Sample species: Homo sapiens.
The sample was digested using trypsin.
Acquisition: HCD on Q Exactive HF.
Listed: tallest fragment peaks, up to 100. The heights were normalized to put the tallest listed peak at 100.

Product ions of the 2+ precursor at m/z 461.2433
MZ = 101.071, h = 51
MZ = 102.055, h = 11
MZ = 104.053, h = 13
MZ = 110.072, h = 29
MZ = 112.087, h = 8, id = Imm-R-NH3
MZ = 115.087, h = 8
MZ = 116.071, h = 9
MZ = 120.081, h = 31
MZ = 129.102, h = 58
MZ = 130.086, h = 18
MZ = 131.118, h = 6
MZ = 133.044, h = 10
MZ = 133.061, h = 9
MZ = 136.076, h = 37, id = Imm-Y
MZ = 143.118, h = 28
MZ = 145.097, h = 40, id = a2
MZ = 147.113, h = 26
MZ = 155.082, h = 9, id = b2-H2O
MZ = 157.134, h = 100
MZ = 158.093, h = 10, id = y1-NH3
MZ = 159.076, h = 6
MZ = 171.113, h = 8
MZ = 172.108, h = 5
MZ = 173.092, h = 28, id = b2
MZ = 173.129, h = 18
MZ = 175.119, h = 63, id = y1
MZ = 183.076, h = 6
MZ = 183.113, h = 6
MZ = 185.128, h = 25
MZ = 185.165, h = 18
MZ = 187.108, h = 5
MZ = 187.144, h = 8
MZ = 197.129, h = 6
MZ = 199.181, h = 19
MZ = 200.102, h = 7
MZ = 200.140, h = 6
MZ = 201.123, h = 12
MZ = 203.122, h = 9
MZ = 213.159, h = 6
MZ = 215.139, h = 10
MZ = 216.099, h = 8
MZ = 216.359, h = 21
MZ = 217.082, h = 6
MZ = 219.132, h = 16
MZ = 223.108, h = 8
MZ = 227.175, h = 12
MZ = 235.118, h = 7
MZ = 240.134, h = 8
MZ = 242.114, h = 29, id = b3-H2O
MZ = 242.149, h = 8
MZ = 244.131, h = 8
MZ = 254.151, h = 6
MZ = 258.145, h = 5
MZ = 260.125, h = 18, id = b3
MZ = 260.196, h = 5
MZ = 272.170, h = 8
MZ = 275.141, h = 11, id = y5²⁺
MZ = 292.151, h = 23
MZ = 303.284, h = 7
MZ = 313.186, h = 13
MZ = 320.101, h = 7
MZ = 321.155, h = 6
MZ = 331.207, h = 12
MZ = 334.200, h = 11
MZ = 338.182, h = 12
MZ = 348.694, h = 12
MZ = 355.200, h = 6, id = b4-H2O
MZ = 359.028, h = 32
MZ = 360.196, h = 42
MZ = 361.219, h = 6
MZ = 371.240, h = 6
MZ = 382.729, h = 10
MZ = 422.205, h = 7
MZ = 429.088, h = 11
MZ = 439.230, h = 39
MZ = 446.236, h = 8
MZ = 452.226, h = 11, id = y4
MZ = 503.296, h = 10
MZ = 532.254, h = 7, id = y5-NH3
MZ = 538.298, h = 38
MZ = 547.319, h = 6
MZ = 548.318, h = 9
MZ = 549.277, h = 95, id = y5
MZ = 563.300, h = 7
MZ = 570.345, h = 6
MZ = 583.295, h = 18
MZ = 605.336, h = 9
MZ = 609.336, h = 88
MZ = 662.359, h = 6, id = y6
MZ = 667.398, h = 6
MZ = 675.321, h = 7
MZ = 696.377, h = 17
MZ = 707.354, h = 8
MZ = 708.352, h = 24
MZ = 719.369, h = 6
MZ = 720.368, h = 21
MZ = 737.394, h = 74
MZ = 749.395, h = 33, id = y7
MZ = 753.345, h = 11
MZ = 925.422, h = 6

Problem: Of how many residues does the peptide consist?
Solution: The peptide has 9 residues.

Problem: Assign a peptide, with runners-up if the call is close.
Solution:
1) TASLPGYGR - 98%
Likely also present: ALQAVTYR (2+), giving b2 185.128, b3 313.186, y2 338.182, y3 439.230, y4 538.298, y5 609.336, y6 737.394